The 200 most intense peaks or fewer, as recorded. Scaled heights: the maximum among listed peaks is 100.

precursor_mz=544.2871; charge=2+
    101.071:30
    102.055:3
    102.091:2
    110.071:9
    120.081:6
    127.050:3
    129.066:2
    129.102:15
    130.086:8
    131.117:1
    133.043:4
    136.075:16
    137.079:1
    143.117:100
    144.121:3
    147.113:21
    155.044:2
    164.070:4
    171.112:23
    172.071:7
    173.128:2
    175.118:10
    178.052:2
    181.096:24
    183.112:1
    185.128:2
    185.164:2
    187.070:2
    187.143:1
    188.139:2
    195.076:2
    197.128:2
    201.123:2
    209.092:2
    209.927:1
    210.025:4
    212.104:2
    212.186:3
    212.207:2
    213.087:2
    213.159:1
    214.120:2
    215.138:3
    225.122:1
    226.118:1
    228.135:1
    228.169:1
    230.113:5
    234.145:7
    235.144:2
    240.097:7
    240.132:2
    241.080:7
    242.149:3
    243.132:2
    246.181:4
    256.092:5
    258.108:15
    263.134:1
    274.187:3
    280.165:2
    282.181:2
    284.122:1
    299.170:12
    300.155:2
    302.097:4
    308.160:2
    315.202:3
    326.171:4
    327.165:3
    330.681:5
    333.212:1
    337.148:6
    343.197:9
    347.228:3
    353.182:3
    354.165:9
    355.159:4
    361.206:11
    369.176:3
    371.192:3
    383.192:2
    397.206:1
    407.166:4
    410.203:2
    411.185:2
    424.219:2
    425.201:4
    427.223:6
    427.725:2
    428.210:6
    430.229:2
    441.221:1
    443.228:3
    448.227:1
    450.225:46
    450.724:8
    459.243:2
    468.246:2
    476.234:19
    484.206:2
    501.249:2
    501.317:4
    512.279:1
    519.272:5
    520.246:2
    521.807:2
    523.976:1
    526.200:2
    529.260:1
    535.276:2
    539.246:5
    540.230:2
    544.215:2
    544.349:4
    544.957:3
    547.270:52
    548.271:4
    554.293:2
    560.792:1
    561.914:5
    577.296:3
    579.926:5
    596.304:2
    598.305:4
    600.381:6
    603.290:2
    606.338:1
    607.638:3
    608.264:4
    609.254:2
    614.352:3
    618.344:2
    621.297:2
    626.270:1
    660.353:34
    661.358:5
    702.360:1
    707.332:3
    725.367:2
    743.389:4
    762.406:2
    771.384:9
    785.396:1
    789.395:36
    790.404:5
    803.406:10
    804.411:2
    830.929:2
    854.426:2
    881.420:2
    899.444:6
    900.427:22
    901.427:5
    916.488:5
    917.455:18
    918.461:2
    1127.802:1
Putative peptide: GIQEIADS[Formyl]VK
Est. probability: 0.90
Elemental formula: C46H78N12O18; Monoisotopic mass: 1086.5557 Da; Precursor mass error: +3.6 ppm; Bond coverage: 8 of 9; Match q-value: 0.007; Protein match: Pyruvate dehydrogenase protein X component, mitochondrial (Pdhx, Q8BKZ9); Protein positions: 385-394; Observed mass: 1086.560 Da; Stretches of unproven order: G1-I2
Interpreted peaks: 101.071 is imm Q, 102.055 is imm E, 129.102 is y1-H2O, 130.086 is y1-NH3, 143.117 is a2, 144.121 is a2 13C, 147.113 is y1, 171.112 is b2, 185.128 is int. IA, 187.070 is int. AD, 215.138 is int. EI-CO, 225.122 is int. EI-H2O, 228.169 is y2-H2O, 230.113 is int. QE-CO, 240.097 is int. QE-H2O, 242.149 is int. IQ, 243.132 is int. EI, 246.181 is y2, 258.108 is int. QE, 299.170 is b3, 300.155 is int. IAD, 302.097 is int. ADS[Formyl], 330.681 is y6^2, 343.197 is y3-H2O, 353.182 is int. IQE-H2O, 361.206 is y3, 371.192 is int. IQE, 410.203 is b4-H2O, 411.185 is b4-NH3, 428.210 is b4, 450.225 is y8-H2O^2, 450.724 is y8-H2O^2 13C, 476.234 is y4, 529.260 is y5-H2O, 535.276 is precursor-H2O^2, 547.270 is y5, 548.271 is y5 13C, 660.353 is y6, 661.358 is y6 13C, 771.384 is y7-H2O, 789.395 is y7, 790.404 is y7 13C, 899.444 is y8-H2O, 900.427 is y8-NH3, 901.427 is y8-NH3 13C, 917.455 is y8, 918.461 is y8 13C

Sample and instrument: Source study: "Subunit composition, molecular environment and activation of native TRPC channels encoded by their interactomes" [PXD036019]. Species in the dataset: Mus musculus and Rattus norvegicus. Conditions of this sample: material: brain plasma membrane-enriched fraction; genotype: TRPC1 knockout; treatment: affinity purification with anti-TRPC1 antibodies (1A+1B); extract: solubilised in ComplexioLyte CL-91. Proteins were subjected to digestion with trypsin.